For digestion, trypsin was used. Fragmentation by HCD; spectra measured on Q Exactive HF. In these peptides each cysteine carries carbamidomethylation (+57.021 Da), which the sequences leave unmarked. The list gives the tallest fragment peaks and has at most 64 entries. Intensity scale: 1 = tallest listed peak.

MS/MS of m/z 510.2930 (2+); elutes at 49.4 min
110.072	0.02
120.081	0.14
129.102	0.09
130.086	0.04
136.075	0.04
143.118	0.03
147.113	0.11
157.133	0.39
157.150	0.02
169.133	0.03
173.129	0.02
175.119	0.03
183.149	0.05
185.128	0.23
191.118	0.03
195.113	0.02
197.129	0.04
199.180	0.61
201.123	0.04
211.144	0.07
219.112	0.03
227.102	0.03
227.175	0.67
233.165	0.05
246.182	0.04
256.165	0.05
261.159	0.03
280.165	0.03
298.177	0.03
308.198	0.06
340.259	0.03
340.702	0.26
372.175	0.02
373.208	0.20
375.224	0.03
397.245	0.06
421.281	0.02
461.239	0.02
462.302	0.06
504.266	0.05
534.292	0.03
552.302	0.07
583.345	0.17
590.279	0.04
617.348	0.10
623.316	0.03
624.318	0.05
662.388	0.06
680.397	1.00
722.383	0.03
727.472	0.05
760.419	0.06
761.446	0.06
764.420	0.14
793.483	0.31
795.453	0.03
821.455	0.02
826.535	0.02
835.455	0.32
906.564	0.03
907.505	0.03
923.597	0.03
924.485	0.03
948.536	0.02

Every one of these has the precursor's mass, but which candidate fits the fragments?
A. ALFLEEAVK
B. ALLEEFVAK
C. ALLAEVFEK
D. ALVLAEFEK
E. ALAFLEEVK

E fits best. Matched b and y ions by option: 5 for A, 5 for B, 5 for C, 5 for D and 10 for E.

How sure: 0.99
Assigned peaks: 147.11 (y1); 246.18 (y2); 375.22 (y3); 504.27 (y4); 617.35 (y5); 764.42 (y6); 835.46 (y7); 948.54 (y8); 185.13 (b2); 256.17 (b3); 129.10 (y1-H2O); 130.09 (y1-NH3); 157.13 (a2); 372.18 (int LEE); 461.24 (int AFLE); 120.08 (immonium F)